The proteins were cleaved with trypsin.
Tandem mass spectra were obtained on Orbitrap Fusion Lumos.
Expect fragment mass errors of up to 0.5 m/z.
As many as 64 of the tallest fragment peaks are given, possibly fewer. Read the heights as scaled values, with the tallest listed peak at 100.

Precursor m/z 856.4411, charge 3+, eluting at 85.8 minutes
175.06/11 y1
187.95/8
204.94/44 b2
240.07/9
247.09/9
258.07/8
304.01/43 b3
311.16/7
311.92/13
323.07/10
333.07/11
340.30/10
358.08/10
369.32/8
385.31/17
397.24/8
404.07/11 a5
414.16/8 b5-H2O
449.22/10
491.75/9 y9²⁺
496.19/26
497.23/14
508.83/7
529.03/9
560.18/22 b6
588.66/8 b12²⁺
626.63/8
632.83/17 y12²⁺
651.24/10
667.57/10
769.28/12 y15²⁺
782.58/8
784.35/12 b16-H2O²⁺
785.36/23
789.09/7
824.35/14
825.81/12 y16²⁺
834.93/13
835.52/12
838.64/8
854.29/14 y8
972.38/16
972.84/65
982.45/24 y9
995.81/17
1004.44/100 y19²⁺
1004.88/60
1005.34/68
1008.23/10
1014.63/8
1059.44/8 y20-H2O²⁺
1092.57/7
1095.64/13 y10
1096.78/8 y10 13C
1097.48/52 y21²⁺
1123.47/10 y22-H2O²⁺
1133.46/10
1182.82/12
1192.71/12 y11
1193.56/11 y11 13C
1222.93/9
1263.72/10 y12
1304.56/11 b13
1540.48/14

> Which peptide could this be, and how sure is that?
GM(ox)VAGQPLM(ox)NGSEAPIKAGNNLPIR (secure, 99%)

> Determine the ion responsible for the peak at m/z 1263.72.
The identity of the m/z 1263.72 peak is y12: the last 12 residues (APIKAGNNLPIR), charge 1+.

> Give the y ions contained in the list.
y1, y8, y9, y10, y11, y12, y15, y16, y19 and y21.